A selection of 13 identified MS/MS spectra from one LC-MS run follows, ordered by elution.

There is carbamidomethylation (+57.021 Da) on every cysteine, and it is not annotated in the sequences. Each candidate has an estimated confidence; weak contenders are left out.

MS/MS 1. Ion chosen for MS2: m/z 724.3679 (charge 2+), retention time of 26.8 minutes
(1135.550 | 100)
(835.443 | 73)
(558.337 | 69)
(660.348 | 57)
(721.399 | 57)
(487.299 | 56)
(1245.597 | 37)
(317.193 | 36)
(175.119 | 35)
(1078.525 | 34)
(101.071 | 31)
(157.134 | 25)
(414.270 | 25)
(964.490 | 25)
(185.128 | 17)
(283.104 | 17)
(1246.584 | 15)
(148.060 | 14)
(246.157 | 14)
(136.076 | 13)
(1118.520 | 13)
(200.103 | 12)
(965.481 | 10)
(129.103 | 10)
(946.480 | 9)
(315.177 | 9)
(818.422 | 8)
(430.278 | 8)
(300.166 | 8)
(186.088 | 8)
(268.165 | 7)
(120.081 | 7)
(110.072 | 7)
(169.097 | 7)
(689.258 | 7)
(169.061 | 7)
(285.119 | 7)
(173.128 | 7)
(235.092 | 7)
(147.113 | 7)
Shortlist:
  IAQGNENYAGIAAR: confident, 99%
Chemical formula: C61H98N20O21; Taxon: Mus musculus; Observed mass: 1446.721 Da; Cleavage: one end was not made by the enzyme
Ions assigned: 101.071 is Imm-Q, 136.076 is Imm-Y, 157.134 is a2, 175.119 is y1, 185.128 is b2, 186.088 is int. QG, 200.103 is int. AQ, 246.157 is y2, 300.166 is y3-17, 317.193 is y3, 430.278 is y4, 487.299 is y5, 558.337 is y6, 721.399 is y7, 818.422 is y8-17, 835.443 is y8, 946.480 is y9-18, 964.490 is y9, 1078.525 is y10, 1118.520 is y11-17, 1135.550 is y11, 1245.597 is y12-18, 1246.584 is y12-17

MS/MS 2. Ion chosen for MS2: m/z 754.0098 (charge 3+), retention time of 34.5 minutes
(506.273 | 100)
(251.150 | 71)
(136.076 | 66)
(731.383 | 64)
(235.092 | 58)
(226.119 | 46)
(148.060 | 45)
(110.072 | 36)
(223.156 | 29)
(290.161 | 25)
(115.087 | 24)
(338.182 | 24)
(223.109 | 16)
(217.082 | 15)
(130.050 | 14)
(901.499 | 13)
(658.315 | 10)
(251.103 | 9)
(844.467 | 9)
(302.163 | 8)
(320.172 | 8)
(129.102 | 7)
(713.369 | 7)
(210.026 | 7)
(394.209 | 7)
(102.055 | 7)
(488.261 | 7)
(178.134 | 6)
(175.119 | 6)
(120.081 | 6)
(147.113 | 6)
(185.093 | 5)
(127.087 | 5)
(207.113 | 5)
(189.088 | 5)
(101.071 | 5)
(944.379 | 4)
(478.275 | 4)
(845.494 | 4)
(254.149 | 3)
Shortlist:
  HLSPAPQLGPSSDSHTSYYSE: probable, 90%
Chemical formula: C98H142N26O36; Observed mass: 2259.008 Da; Cleavage: one end was not made by the enzyme
Ions assigned: 101.071 is Imm-Q, 102.055 is Imm-E, 110.072 is Imm-H, 130.050 is y1-18, 136.076 is Imm-Y, 148.060 is y1, 185.093 is int. SP, 189.088 is int. TS, 217.082 is y2-18, 223.109 is int. SY-28, 223.156 is a2, 226.119 is int. PQ, 235.092 is y2, 251.103 is int. SY, 251.150 is b2, 302.163 is b6^2, 320.172 is b3-18, 338.182 is b3, 394.209 is int. PAPQ, 478.275 is a5, 488.261 is b5-18, 506.273 is b5, 713.369 is b7-18, 731.383 is b7, 844.467 is b8

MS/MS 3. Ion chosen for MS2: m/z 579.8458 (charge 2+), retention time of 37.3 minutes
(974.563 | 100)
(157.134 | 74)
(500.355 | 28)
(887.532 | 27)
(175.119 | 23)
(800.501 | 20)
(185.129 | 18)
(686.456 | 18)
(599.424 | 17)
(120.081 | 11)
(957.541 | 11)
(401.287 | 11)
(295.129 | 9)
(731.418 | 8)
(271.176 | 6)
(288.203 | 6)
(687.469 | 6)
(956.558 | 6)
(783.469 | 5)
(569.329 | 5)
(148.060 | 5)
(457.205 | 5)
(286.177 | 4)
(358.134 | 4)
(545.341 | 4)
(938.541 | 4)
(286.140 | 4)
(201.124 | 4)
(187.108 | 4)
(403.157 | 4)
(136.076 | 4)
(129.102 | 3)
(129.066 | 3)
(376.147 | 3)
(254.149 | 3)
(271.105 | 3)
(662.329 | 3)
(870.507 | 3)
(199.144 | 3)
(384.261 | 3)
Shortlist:
  AISSNSVVIIR: confident, 99%
Chemical formula: C50H91N15O16; Taxon: Mus musculus; Observed mass: 1157.677 Da; Cleavage: one end was not made by the enzyme
Ions assigned: 157.134 is a2, 175.119 is y1, 185.129 is b2, 187.108 is int. SV, 199.144 is int. VV, 201.124 is int. IS, 254.149 is b3-18, 271.176 is y2-17, 286.177 is int. SVV, 288.203 is y2, 376.147 is int. SSNS, 384.261 is y3-17, 401.287 is y3, 500.355 is y4, 599.424 is y5, 686.456 is y6, 783.469 is y7-17, 800.501 is y7, 870.507 is y8-17, 887.532 is y8, 956.558 is y9-18, 957.541 is y9-17, 974.563 is y9

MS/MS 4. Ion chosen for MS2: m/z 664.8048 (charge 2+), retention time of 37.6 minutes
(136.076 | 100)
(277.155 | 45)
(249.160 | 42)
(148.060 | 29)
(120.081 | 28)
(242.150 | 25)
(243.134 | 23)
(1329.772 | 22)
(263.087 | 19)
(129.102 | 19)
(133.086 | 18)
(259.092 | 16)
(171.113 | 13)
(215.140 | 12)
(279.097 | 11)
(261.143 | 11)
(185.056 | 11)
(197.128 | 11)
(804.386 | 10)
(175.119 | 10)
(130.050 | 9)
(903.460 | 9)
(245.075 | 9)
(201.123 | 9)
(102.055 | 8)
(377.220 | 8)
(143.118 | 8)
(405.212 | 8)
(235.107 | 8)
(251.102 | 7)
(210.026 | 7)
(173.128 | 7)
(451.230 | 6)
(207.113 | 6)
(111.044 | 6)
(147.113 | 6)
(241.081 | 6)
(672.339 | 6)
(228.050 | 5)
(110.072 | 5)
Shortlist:
  LGFDKENVYDE: confident, 99%
Chemical formula: C59H85N13O22; Taxon: Mus musculus; Observed mass: 1327.595 Da; Cleavage: one end was not made by the enzyme
Ions assigned: 102.055 is Imm-E, 120.081 is Imm-F, 130.050 is y1-18, 136.076 is Imm-Y, 143.118 is a2, 148.060 is y1, 171.113 is b2, 245.075 is y2-18, 263.087 is y2, 672.339 is b6-18, 804.386 is b7, 903.460 is b8

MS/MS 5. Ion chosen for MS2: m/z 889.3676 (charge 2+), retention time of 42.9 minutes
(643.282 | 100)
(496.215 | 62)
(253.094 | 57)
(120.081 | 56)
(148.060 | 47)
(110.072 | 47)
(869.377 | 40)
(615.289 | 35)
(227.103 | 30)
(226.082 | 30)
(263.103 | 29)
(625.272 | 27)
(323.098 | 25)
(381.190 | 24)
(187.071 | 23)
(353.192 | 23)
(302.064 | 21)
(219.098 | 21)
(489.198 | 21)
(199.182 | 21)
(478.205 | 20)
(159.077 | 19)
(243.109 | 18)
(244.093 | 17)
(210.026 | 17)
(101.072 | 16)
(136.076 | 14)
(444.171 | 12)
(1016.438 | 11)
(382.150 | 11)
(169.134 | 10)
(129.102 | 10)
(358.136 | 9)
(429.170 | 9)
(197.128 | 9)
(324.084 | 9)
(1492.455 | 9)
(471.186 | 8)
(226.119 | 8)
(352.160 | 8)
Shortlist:
  GSVHDFPEFDANQDAE: probable, 90%
Chemical formula: C76H104N20O30; Observed mass: 1776.721 Da; Cleavage: one end was not made by the enzyme
Ions assigned: 101.072 is Imm-Q, 110.072 is Imm-H, 120.081 is Imm-F, 148.060 is y1, 159.077 is int. DA-28, 187.071 is int. DA, 219.098 is y2, 226.119 is b3-18, 227.103 is int. PE, 243.109 is int. NQ, 244.093 is int. QD, 253.094 is int. HD, 263.103 is int. DF, 352.160 is int. VHD, 353.192 is a4, 358.136 is int. NQD, 381.190 is b4, 429.170 is int. DANQ, 444.171 is y4-18, 478.205 is b5-18, 489.198 is int. DFPE, 496.215 is b5, 615.289 is a6, 625.272 is b6-18, 643.282 is b6, 869.377 is b8, 1016.438 is b9

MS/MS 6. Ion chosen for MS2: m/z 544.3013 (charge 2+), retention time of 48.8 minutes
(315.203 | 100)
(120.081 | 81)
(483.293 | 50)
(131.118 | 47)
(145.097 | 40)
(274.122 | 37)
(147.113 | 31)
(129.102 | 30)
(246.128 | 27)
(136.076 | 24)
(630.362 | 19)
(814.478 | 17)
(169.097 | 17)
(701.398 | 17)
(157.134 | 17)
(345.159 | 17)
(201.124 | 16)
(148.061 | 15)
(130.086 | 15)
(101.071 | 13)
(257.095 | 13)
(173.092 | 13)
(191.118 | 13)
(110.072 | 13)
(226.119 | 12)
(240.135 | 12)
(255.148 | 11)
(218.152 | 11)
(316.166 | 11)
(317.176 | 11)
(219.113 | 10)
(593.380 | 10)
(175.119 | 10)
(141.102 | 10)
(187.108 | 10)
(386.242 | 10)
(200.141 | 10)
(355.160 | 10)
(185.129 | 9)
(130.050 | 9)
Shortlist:
  LCLAFPAPAK: confident, 99%
Chemical formula: C51H82N12O12S; Taxon: Mus musculus; Observed mass: 1086.588 Da; Cleavage: one end was not made by the enzyme
Ions assigned: 120.081 is Imm-F, 129.102 is y1-18, 130.086 is y1-17, 141.102 is int. PA-28, 147.113 is y1, 157.134 is int. LA-28, 169.097 is int. PA, 185.129 is int. LA, 191.118 is int. AF-28, 200.141 is y2-18, 201.124 is y2-17, 218.152 is y2, 219.113 is int. AF, 240.135 is int. APA, 246.128 is a2, 274.122 is b2, 315.203 is y3, 316.166 is int. AFP, 345.159 is int. CLA, 386.242 is y4, 483.293 is y5, 630.362 is y6, 701.398 is y7, 814.478 is y8

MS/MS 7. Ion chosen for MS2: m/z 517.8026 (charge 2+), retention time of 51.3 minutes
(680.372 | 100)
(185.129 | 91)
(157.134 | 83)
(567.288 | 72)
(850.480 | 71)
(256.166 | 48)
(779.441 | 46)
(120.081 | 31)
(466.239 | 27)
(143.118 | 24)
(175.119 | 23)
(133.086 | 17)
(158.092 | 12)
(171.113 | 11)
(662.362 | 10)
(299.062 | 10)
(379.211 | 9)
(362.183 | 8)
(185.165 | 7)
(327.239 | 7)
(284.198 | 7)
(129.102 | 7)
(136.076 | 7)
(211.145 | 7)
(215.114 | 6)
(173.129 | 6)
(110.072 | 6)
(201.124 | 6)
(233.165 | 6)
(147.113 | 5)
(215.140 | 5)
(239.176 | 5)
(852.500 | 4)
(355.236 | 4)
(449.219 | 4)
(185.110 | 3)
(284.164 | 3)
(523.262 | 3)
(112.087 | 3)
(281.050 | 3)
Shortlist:
  ALAVLTSFGR: confident, 99%
Chemical formula: C47H79N13O13; Taxon: Mus musculus; Observed mass: 1033.591 Da; Cleavage: one end was not made by the enzyme
Ions assigned: 112.087 is Imm-R-17, 120.081 is Imm-F, 143.118 is int. AV-28, 157.134 is a2, 158.092 is y1-17, 171.113 is int. AV, 175.119 is y1, 185.129 is b2, 215.114 is y2-17, 215.140 is int. LT, 256.166 is b3, 284.198 is int. LAV, 327.239 is a4, 355.236 is b4, 362.183 is y3-17, 379.211 is y3, 449.219 is y4-17, 466.239 is y4, 567.288 is y5, 662.362 is y6-18, 680.372 is y6, 779.441 is y7, 850.480 is y8

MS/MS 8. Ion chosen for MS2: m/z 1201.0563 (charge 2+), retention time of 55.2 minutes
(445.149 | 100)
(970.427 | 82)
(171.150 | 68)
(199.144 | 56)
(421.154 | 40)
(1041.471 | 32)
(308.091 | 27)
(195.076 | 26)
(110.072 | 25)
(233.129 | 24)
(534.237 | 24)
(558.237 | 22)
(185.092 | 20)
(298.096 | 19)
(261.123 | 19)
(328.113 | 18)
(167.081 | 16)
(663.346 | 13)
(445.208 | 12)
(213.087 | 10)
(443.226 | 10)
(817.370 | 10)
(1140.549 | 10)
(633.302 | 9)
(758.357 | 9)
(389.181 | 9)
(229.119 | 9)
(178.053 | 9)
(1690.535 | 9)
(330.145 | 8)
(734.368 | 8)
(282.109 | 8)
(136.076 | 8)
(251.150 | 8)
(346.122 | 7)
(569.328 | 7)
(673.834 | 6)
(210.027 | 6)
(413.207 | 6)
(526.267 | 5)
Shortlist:
  VVETDPSPYCIVAPDTVIHCE: probable, 90%
Chemical formula: C104H161N25O36S2; Taxon: Mus musculus; Observed mass: 2400.098 Da; Cleavage: one end was not made by the enzyme
Ions assigned: 110.072 is Imm-H, 136.076 is Imm-Y, 167.081 is int. PS-18, 171.150 is a2, 185.092 is int. PS, 199.144 is b2, 213.087 is int. DP, 229.119 is int. VE, 233.129 is int. PY-28, 251.150 is int. IH, 261.123 is int. PY, 298.096 is int. HC, 308.091 is y2, 328.113 is int. ETD-18, 346.122 is int. ETD, 413.207 is int. PDTV, 421.154 is int. PYC, 445.149 is y3, 445.208 is int. PSPY, 534.237 is int. PYCI, 558.237 is y4, 663.346 is int. PDTVIH, 758.357 is y6, 970.427 is y8, 1041.471 is y9, 1140.549 is y10

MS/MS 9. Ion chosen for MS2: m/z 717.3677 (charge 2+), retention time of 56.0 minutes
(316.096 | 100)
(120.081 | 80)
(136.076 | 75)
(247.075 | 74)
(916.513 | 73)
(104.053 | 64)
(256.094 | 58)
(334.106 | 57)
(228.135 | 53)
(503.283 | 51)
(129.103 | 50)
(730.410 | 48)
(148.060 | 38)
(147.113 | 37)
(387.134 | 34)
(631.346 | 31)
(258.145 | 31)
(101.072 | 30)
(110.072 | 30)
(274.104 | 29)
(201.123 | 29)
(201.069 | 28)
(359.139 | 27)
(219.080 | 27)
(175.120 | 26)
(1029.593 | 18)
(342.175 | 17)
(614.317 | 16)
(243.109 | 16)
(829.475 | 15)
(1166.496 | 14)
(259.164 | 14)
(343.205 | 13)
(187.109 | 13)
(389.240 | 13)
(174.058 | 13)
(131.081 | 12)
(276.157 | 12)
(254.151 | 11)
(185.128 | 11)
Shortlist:
  MDSALSVVQNLEK: confident, 99%
Chemical formula: C60H104N16O22S; Taxon: Mus musculus; Observed mass: 1432.721 Da; Cleavage: one end was not made by the enzyme
Ions assigned: 101.072 is Imm-Q, 104.053 is Imm-M, 129.103 is y1-18, 147.113 is y1, 185.128 is int. AL, 187.109 is int. SV, 201.123 is int. LS, 219.080 is a2, 228.135 is int. VQ, 243.109 is int. QN, 247.075 is b2, 256.094 is int. DSA-18, 258.145 is y2-18, 274.104 is int. DSA, 276.157 is y2, 316.096 is b3-18, 334.106 is b3, 342.175 is int. VQN, 387.134 is b4-18, 389.240 is y3, 503.283 is y4, 614.317 is y5-17, 631.346 is y5, 730.410 is y6, 829.475 is y7, 916.513 is y8, 1029.593 is y9

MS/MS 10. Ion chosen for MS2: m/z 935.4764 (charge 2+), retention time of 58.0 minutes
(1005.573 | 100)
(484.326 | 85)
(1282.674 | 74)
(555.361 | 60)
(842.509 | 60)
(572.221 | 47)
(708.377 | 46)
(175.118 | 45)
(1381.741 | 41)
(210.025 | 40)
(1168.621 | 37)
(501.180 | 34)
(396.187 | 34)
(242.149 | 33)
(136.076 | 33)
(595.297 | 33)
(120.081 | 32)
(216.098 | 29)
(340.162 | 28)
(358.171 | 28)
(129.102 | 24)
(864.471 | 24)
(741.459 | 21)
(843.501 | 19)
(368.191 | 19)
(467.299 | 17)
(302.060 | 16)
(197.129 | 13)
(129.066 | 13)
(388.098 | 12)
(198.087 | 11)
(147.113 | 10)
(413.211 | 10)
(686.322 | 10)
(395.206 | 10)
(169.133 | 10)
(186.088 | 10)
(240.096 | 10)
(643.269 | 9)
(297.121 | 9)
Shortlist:
  AANTMVNYYTSVAPVLR: confident, 99%
Chemical formula: C83H132N22O25S; Taxon: Mus musculus; Observed mass: 1868.938 Da; Cleavage: one end was not made by the enzyme
Ions assigned: 136.076 is Imm-Y, 169.133 is int. PV-28, 175.118 is y1, 186.088 is int. AN, 197.129 is int. PV, 198.087 is int. NT-18, 216.098 is int. NT, 240.096 is b3-17, 340.162 is b4-18, 358.171 is b4, 467.299 is y4-17, 484.326 is y4, 555.361 is y5, 741.459 is y7, 842.509 is y8, 1005.573 is y9, 1168.621 is y10, 1282.674 is y11, 1381.741 is y12

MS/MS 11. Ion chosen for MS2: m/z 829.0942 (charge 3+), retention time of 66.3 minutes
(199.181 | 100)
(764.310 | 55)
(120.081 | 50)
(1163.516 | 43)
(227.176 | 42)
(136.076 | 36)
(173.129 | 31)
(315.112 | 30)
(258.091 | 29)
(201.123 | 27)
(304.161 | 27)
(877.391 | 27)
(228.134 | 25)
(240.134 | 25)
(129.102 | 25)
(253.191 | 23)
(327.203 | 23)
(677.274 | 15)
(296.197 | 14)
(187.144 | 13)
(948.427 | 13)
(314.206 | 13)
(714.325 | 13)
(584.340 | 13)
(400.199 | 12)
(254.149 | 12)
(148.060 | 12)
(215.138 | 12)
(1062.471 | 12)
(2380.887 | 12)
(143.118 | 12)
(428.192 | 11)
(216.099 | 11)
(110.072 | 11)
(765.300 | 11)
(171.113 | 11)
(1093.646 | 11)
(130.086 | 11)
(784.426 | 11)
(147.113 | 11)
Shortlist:
  VASVQVVVIPCGITNALSEEDRE: probable, 90%
Chemical formula: C105H177N29O38S; Taxon: Mus musculus; Observed mass: 2484.261 Da; Cleavage: one end was not made by the enzyme
Ions assigned: 143.118 is a2, 148.060 is y1, 171.113 is b2, 240.134 is b3-18, 304.161 is y2, 315.112 is int. PCG, 327.203 is int. VQV, 584.340 is b6, 677.274 is y5, 764.310 is y6, 877.391 is y7, 948.427 is y8, 1062.471 is y9, 1163.516 is y10

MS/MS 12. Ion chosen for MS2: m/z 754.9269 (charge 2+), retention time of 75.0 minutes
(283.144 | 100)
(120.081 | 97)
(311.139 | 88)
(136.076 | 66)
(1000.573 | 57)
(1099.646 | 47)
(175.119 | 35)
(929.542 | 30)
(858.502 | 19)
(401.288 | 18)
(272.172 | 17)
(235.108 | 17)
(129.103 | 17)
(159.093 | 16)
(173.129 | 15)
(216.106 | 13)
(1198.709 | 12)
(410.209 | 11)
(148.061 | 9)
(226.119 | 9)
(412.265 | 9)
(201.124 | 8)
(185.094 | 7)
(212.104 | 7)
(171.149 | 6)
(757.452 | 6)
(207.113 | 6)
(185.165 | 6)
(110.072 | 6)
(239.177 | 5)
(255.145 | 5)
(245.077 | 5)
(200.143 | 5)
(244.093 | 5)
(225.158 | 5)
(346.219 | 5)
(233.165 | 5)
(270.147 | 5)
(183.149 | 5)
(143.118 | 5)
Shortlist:
  YFVVAATLQDIIR: confident, 99%
Chemical formula: C71H113N17O19; Observed mass: 1507.839 Da; Cleavage: one end was not made by the enzyme
Ions assigned: 120.081 is Imm-F, 136.076 is Imm-Y, 175.119 is y1, 244.093 is int. QD, 283.144 is a2, 311.139 is b2, 401.288 is y3, 410.209 is b3, 757.452 is y6, 858.502 is y7, 929.542 is y8, 1000.573 is y9, 1099.646 is y10, 1198.709 is y11

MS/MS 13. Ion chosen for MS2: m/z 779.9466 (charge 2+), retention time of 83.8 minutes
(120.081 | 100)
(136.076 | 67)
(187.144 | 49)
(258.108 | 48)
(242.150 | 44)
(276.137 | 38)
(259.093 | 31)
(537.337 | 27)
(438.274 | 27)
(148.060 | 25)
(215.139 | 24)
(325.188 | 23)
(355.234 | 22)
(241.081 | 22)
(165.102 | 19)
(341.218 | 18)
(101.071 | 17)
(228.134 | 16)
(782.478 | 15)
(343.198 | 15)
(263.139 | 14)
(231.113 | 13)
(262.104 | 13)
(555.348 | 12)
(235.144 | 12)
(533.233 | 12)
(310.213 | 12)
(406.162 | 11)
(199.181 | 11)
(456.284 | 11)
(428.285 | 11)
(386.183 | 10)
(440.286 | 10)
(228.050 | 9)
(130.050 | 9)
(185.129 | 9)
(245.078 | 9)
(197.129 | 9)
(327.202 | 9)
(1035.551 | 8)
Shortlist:
  TLAGLVVQLLQFQE: probable, 90%
Chemical formula: C72H119N17O21; Taxon: Mus musculus; Observed mass: 1557.879 Da; Cleavage: one end was not made by the enzyme
Ions assigned: 101.071 is Imm-Q, 120.081 is Imm-F, 130.050 is y1-18, 148.060 is y1, 185.129 is int. LA, 187.144 is a2, 197.129 is b2-18, 215.139 is b2, 228.134 is int. VQ, 242.150 is int. QL, 258.108 is y2-18, 259.093 is y2-17, 276.137 is int. QF, 325.188 is b4-18, 327.202 is int. VVQ, 341.218 is int. VQL, 343.198 is b4, 355.234 is int. QLL, 406.162 is y3-17, 428.285 is a5, 438.274 is b5-18, 440.286 is int. LVVQ, 456.284 is b5, 533.233 is y4-18, 537.337 is b6-18, 555.348 is b6, 782.478 is b8

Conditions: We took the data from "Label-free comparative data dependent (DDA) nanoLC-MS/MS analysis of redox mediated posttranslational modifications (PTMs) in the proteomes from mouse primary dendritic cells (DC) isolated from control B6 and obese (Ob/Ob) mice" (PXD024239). The sample is from Mus musculus. Protease for the digest: trypsin. Data acquired on Q Exactive HF.